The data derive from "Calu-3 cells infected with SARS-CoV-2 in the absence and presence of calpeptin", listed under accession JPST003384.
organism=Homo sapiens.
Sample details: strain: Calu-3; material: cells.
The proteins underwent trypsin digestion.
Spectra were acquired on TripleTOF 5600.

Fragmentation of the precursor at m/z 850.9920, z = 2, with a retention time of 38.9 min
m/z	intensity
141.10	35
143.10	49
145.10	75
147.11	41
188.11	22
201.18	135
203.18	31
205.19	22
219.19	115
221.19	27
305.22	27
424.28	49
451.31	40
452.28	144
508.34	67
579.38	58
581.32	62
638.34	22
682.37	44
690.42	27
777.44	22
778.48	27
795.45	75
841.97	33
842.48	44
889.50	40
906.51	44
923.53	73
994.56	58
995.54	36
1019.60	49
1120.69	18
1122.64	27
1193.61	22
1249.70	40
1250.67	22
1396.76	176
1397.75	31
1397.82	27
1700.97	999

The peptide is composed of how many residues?
The peptide has 10 residues.

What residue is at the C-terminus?
K, that is, lysine.

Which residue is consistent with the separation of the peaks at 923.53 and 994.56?
Gap of 71.03 observed, consistent with residue mass 71.04 for alanine (A).

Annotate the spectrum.
451.31 y1 +K[iTRAQ8plex] | 508.34 y2 +G | 579.38 y3 +A | 778.48 y5 +AQ | 1019.60 y7 +LQ | 1249.70 y9 +ET | 452.28 b1 +[iTRAQ8plex]-F | 581.32 b2 +E | 682.37 b3 +T | 795.45 b4 +L | 923.53 b5 +Q | 994.56 b6 +A | 1250.67 b9 +QAG | 889.50 y6-NH3 | 777.44 b4-H2O | 424.28 a1 | 842.48 parent-NH3^2 | 1700.97 parent

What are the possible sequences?
[iTRAQ8plex]-FETLQAQAGK[iTRAQ8plex] (confidence 99%)

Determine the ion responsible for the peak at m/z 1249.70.
It is y9 at m/z 1249.70: the last 9 residues (ETLQAQAGK), charge 1+.

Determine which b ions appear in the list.
b1, b2, b3, b4, b5, b6 and b9.